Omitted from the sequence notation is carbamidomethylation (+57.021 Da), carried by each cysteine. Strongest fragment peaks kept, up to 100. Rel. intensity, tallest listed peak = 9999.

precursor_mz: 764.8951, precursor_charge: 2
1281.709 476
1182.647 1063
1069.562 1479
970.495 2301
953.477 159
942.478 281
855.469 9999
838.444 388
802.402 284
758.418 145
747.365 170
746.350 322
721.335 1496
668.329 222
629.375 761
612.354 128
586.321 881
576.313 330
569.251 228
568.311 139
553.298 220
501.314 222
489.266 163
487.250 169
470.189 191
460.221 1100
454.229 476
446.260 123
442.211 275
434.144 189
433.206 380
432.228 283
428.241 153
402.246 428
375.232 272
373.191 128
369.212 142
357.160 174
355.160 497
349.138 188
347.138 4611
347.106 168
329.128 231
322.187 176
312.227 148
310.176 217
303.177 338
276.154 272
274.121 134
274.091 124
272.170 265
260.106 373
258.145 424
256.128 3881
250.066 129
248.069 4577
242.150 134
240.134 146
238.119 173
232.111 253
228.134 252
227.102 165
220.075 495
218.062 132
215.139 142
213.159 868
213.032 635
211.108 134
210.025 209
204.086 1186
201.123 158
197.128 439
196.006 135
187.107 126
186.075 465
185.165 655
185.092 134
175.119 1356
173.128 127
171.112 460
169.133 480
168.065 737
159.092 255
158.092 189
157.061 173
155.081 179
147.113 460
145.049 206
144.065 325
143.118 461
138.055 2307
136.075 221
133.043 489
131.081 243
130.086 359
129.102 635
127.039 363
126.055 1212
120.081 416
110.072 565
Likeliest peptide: SCVLVDPEQVVQR - 99%
Modified residues: only the fixed ones
Intensity explained: 57%
Bond coverage: 11 of 12
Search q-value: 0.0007
Organism: Homo sapiens
Precursor neutral mass: 1527.776 Da
Specificity: one end was not made by the enzyme
Identified fragments:
133.043,immonium C(cam)
158.092,y1-NH3
175.119,y1
185.165,VL-CO internal
213.159,VL internal
220.075,a2
227.102,PE internal
228.134,QV internal
232.111,CV-CO internal
248.069,b2
260.106,CV internal
303.177,y2
312.227,VLV internal
329.128,b3-H2O
347.138,b3
355.160,PEQ internal
373.191,CVL internal
402.246,y3
428.241,y7²⁺
432.228,a4
442.211,b4-H2O
454.229,PEQV internal
460.221,b4
470.189,DPEQ internal
501.314,y4
553.298,PEQVV internal
629.375,y5
758.418,y6
838.444,y7-NH3
855.469,y7
953.477,y8-NH3
970.495,y8
1069.562,y9
1182.647,y10
1281.709,y11

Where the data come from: Sample: Homo sapiens. Proteolysis was carried out with trypsin. Run on Q Exactive, fragmented with HCD.